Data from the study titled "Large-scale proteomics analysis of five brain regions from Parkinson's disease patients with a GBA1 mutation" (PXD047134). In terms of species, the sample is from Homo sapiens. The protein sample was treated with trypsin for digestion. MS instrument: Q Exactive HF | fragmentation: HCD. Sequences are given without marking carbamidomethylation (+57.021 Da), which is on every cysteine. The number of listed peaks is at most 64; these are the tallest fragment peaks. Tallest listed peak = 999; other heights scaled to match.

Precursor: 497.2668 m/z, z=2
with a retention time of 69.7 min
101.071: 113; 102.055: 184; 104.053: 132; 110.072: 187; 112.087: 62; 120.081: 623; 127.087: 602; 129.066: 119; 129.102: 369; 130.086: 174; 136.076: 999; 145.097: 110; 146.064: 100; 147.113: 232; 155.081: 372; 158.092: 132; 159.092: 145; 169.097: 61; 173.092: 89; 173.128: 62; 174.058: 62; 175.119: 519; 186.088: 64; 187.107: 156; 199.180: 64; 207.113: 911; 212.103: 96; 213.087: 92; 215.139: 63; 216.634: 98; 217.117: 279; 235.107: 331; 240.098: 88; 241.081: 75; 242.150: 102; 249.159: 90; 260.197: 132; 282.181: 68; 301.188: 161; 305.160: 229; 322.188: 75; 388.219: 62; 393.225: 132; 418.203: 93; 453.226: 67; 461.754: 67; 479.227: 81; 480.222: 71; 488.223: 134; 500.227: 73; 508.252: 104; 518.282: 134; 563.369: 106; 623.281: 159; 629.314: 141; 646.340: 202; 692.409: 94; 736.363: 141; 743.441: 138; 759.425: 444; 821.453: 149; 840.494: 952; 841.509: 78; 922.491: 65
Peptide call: AYLQEELK
Probability correct: 99%
Calculated mass: 992.5179 Da; Explained intensity: 36%; Neutral mass: 992.519 Da; Peptide ends: one end was not made by the enzyme
Annotated peaks:
136.076 imm(Y)
207.113 a2
759.425 y6
129.102 y1-H2O
235.107 b2
147.113 y1
646.340 y5
102.055 imm(E)
130.086 y1-NH3
629.314 y5-NH3
518.282 y4
260.197 y2
101.071 imm(Q)
922.491 y7